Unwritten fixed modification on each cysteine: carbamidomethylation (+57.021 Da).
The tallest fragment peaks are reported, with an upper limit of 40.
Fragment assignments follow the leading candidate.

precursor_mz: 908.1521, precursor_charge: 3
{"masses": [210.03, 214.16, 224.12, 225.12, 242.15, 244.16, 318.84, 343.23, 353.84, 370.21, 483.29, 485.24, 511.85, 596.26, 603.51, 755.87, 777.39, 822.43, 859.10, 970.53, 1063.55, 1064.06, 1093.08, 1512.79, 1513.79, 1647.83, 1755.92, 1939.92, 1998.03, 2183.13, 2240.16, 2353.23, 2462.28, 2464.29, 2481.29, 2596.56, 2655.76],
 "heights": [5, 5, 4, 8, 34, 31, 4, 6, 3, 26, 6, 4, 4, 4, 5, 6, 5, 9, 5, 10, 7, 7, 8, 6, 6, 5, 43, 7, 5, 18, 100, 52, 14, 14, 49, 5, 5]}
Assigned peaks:
  244.16 y2
  343.23 y3
  1755.92 y15
  970.53 y17²⁺
  1063.55 y19²⁺
  2183.13 y20
  2240.16 y21
  2353.23 y22
  2481.29 y23
  242.15 b2
  370.21 b3
  483.29 b4
  2464.29 y23-NH3
  225.12 b2-NH3
  2462.28 b23-NH3
  214.16 a2
Proposed sequence: LQQLGGGEAIPLEGREENIVFEVPK - 0.90
Modifications: none
Elemental formula: C121H196N32O39
Calculated mass: 2721.4337 Da
Error: +0.3 ppm
Share of listed intensity explained: 79%
Bonds covered: 9 of 24
Measured neutral mass: 2721.434 Da
Residues whose order the peaks leave open: L1-Q2, G7-E8, A9-I10, P11-E22, P24-K25

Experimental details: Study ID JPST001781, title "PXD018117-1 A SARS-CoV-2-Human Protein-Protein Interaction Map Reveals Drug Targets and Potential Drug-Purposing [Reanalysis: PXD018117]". The enzyme used for digestion was trypsin. Data acquired on Q Exactive Plus.